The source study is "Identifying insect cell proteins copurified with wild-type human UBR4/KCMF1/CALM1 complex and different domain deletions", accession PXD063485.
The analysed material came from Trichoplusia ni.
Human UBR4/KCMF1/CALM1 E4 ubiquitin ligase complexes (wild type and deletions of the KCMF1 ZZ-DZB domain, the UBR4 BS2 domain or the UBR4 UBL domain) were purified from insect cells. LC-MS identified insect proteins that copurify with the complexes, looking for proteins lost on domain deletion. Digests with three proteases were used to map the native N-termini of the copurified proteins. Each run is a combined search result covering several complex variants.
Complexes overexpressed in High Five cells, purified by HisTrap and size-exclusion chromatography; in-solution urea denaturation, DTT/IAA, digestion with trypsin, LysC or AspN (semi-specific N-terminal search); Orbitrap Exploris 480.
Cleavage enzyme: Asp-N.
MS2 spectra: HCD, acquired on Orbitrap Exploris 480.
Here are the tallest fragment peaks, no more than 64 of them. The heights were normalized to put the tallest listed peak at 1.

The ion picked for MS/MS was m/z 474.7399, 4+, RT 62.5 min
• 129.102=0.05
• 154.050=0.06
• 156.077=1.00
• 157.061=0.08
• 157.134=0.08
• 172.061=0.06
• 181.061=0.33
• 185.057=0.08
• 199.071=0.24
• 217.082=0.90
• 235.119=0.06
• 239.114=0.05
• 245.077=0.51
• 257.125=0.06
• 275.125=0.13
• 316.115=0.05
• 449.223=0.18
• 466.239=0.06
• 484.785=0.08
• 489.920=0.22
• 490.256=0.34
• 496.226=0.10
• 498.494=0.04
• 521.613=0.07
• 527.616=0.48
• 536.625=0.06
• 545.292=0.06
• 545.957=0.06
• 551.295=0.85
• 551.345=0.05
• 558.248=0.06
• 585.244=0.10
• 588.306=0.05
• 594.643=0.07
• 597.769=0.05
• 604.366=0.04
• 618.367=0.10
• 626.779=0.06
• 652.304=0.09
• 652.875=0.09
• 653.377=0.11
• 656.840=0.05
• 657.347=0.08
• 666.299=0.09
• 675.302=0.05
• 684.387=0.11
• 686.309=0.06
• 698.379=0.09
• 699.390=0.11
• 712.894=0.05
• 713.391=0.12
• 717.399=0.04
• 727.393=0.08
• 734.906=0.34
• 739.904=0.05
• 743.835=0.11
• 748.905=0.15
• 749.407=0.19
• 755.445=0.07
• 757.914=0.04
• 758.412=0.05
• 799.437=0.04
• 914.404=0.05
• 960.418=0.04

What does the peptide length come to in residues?
It has 17 residues.

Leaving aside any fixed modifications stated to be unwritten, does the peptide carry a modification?
The answer is yes: carbamidomethylation on C15.

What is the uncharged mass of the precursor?
1894.930 Da; that is (m/z − 1.00728) times 4.

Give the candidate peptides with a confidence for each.
DEALARLTEGRVPAC(cam)TH
Confidence: confident, 99%
Runners-up: none close

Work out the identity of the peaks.
156.077 y1
217.082 a2
551.295 y15³⁺
245.077 b2
527.616 y14³⁺
490.256 y13³⁺ isotope
489.920 y13³⁺
449.223 y8²⁺
585.244 y5
666.299 y6-H2O
257.125 y2
466.239 y12³⁺
316.115 b3
239.114 y2-H2O

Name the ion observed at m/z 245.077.
m/z: 245.077 | Ion: b2 | Description: the first 2 residues (DE), charge 1+

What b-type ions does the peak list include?
b2 and b3.